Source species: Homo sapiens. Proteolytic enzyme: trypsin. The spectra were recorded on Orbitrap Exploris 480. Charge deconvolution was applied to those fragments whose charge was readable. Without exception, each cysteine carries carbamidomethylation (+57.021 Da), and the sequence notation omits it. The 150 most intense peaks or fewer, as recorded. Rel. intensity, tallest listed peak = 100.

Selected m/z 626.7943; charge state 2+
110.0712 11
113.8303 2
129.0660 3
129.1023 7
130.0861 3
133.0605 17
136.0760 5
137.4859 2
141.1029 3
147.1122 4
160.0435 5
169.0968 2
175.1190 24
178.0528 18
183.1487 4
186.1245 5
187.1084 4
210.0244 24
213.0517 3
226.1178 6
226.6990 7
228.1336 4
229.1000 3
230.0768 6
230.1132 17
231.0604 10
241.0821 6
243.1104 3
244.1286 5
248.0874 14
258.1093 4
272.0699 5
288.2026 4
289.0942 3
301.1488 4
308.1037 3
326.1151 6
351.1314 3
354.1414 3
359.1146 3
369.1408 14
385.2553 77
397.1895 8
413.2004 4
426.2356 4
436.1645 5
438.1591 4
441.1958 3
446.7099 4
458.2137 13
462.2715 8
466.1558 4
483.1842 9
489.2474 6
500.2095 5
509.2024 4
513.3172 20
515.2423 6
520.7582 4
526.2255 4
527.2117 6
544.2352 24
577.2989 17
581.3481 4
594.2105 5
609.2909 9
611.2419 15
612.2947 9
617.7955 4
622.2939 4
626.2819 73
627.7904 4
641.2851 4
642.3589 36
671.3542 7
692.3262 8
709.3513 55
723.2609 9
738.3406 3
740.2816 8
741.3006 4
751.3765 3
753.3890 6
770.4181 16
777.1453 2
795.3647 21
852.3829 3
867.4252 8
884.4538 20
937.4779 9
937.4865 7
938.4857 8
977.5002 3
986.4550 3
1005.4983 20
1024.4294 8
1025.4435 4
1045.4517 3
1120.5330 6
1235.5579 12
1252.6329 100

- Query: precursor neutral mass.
  The neutral mass is 1251.574 Da, from (m/z − 1.00728) × 2.

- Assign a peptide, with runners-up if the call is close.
  GKDNEPPGPIDN
Match probability: 0.99

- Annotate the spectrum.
  133.06 y1; 169.10 b2-17; 186.12 b2; 230.08 y2-18; 231.06 y2-17; 248.09 y2; 301.15 b3; 397.19 b4-18; 441.20 y4-17; 446.71 b9^2; 462.27 int. PPGPI; 515.24 y5; 526.23 b5-18; 527.21 b5-17; 544.24 b5; 577.30 int. PPGPID; 612.29 y6; 617.80 precursor-18^2; 641.29 b6; 692.33 y7-17; 709.35 y7; 738.34 b7; 795.36 b8; 977.50 a10; 1005.50 b10; 1120.53 b11

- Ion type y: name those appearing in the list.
  y1, y2, y5, y6 and y7.

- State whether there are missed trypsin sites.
  1 altogether: after K2.